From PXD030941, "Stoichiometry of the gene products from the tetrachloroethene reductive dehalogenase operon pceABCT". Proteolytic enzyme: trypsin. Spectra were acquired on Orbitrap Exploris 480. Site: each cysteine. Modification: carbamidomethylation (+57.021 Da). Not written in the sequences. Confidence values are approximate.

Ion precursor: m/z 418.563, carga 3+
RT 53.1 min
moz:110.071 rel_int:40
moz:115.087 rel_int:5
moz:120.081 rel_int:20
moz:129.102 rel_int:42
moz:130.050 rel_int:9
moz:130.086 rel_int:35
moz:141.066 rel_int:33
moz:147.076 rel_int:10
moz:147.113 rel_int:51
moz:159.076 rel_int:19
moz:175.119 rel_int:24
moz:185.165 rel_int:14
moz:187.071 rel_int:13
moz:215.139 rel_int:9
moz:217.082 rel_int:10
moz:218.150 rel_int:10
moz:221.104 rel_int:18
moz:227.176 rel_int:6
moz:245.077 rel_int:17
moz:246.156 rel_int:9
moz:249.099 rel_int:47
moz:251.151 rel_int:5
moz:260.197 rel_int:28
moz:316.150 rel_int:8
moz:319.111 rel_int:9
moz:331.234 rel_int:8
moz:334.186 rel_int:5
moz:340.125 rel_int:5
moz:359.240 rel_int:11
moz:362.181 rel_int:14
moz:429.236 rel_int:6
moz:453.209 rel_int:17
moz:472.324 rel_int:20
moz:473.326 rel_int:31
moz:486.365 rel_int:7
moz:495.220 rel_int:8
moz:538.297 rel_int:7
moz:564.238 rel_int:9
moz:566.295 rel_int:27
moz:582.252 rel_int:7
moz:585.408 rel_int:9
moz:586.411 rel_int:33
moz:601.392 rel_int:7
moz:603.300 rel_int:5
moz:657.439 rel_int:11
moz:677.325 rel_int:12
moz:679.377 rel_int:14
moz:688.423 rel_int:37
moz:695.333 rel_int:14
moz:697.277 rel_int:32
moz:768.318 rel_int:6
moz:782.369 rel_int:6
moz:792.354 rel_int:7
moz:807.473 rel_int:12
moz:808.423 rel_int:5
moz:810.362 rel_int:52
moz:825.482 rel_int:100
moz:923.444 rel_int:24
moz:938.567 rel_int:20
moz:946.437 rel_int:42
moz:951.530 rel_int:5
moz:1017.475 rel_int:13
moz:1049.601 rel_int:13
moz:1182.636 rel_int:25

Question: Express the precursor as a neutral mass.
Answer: It comes to 1252.667 Da, via (m/z − 1.00728) × 3.

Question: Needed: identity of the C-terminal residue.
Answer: Lysine, symbol K.

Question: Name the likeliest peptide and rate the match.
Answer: ADEIHSDLILK
Estimated confidence: confident

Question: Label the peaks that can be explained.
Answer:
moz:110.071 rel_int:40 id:immonium H
moz:115.087 rel_int:5 id:?
moz:120.081 rel_int:20 id:?
moz:129.102 rel_int:42 id:y1-H2O
moz:130.050 rel_int:9 id:?
moz:130.086 rel_int:35 id:y1-NH3
moz:141.066 rel_int:33 id:?
moz:147.076 rel_int:10 id:?
moz:147.113 rel_int:51 id:y1
moz:159.076 rel_int:19 id:a2
moz:175.119 rel_int:24 id:?
moz:185.165 rel_int:14 id:?
moz:187.071 rel_int:13 id:b2
moz:215.139 rel_int:9 id:?
moz:217.082 rel_int:10 id:?
moz:218.150 rel_int:10 id:?
moz:221.104 rel_int:18 id:?
moz:227.176 rel_int:6 id:?
moz:245.077 rel_int:17 id:?
moz:246.156 rel_int:9 id:?
moz:249.099 rel_int:47 id:?
moz:251.151 rel_int:5 id:?
moz:260.197 rel_int:28 id:y2
moz:316.150 rel_int:8 id:internal-SDL
moz:319.111 rel_int:9 id:?
moz:331.234 rel_int:8 id:?
moz:334.186 rel_int:5 id:?
moz:340.125 rel_int:5 id:internal-HSD
moz:359.240 rel_int:11 id:?
moz:362.181 rel_int:14 id:?
moz:429.236 rel_int:6 id:internal-SDLI
moz:453.209 rel_int:17 id:internal-IHSD
moz:472.324 rel_int:20 id:?
moz:473.326 rel_int:31 id:?
moz:486.365 rel_int:7 id:y4
moz:495.220 rel_int:8 id:internal-DEIH
moz:538.297 rel_int:7 id:?
moz:564.238 rel_int:9 id:?
moz:566.295 rel_int:27 id:?
moz:582.252 rel_int:7 id:?
moz:585.408 rel_int:9 id:?
moz:586.411 rel_int:33 id:?
moz:601.392 rel_int:7 id:y5
moz:603.300 rel_int:5 id:?
moz:657.439 rel_int:11 id:?
moz:677.325 rel_int:12 id:?
moz:679.377 rel_int:14 id:?
moz:688.423 rel_int:37 id:y6
moz:695.333 rel_int:14 id:?
moz:697.277 rel_int:32 id:?
moz:768.318 rel_int:6 id:b7
moz:782.369 rel_int:6 id:?
moz:792.354 rel_int:7 id:?
moz:807.473 rel_int:12 id:y7-H2O
moz:808.423 rel_int:5 id:?
moz:810.362 rel_int:52 id:?
moz:825.482 rel_int:100 id:y7
moz:923.444 rel_int:24 id:?
moz:938.567 rel_int:20 id:y8
moz:946.437 rel_int:42 id:?
moz:951.530 rel_int:5 id:?
moz:1017.475 rel_int:13 id:?
moz:1049.601 rel_int:13 id:y9-H2O
moz:1182.636 rel_int:25 id:y10